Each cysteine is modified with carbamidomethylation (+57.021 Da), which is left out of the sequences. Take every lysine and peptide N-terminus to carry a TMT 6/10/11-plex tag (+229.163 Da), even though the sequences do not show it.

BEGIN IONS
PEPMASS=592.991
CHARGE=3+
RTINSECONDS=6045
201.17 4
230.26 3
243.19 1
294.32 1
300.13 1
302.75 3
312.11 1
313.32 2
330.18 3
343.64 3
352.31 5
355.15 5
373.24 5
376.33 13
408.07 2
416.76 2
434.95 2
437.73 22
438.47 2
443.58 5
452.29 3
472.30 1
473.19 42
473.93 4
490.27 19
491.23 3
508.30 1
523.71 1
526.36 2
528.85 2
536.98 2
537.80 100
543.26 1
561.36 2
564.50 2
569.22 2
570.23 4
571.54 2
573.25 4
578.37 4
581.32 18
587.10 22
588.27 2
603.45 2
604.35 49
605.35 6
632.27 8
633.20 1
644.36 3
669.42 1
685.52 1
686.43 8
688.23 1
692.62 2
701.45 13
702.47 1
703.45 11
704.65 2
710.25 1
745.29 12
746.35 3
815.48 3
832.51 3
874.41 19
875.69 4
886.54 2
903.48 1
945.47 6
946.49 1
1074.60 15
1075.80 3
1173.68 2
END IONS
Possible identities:
  EMAALEAEVNNK (confidence 99%)
Chemical formula: C70[13C]8H131N17[15N]2O25S
Bonds covered: 8 of 11
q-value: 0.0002
Protein: serine--tRNA ligase (PAPYR_8621, A0ABQ8UAB9)
Measured neutral mass: 1775.951 Da
Order not shown by the fragments: E1-A3
Interpreted peaks:
- 302.75: y(3)²⁺
- 352.31: y(4)²⁺
- 376.33: y(1)
- 437.73: b(6)²⁺
- 452.29: y(6)²⁺
- 473.19: b(7)²⁺
- 490.27: y(2) or b(2)
- 537.80: b(8)²⁺
- 561.36: b(3)
- 573.25: y(8)²⁺
- 578.37: b(9)-H2O²⁺
- 604.35: y(3)
- 605.35: y(3)+i
- 632.27: b(4)
- 633.20: b(4)+i
- 686.43: y(4)-NH3
- 701.45: b(11)²⁺
- 703.45: y(4)
- 704.65: y(4)+i
- 745.29: b(5)
- 746.35: b(5)+i
- 815.48: y(5)-NH3
- 832.51: y(5)
- 874.41: b(6)
- 903.48: y(6)
- 945.47: b(7)
- 946.49: b(7)+i
- 1074.60: b(8)
- 1075.80: b(8)+i

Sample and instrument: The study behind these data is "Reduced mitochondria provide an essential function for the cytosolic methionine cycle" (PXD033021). Sampled organism(s): Paratrimastix pyriformis. Sample conditions: material: cells; tmt channels: differential centrifugation subcellular fractions (LOPIT). Digested with trypsin. Run on Orbitrap Fusion, fragmented with CID. Fragment tolerance: 0.5 m/z.